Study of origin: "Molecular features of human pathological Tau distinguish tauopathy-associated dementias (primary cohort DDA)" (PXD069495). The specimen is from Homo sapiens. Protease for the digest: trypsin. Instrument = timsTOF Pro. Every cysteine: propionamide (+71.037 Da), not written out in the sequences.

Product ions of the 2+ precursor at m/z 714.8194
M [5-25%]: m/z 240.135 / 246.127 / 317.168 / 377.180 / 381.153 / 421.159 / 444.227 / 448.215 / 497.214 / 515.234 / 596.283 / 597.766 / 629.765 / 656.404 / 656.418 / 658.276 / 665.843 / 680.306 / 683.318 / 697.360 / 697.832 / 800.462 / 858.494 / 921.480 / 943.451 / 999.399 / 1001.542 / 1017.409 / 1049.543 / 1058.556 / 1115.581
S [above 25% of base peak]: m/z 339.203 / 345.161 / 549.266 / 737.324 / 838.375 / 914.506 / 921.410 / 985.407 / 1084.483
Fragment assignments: 377.180 y3 +DSR, 448.215 y4 +A, 549.266 y5 +T, 680.306 y6 +M, 737.324 y7 +G, 838.375 y8 +T, 985.407 y9 +M(+15.99), 1084.483 y10 +V, 629.765 y11++ +C, 658.276 y12++ +G, 345.161 b3 +IGC, 444.227 b4 +V, 921.410 y9-CH4SO, 597.766 y11-CH4SO++, 317.168 a3, 421.159 CVM(+15.99) internal
Peptide matches:
1. IGCVM(+15.99)TGMTADSR - 99%
Molecular formula: C55H97N17O21S3
Monoisotopic mass: 1427.6207 Da
Precursor mass error: +2.5 ppm
Matched intensity: 64%
Bond coverage: 10 of 12
Protein match: Proteasome subunit alpha type-6 (PSMA6, P60900)
Location: 76-88
Precursor neutral mass: 1427.624 Da
Residues the ladder does not order: D11-R13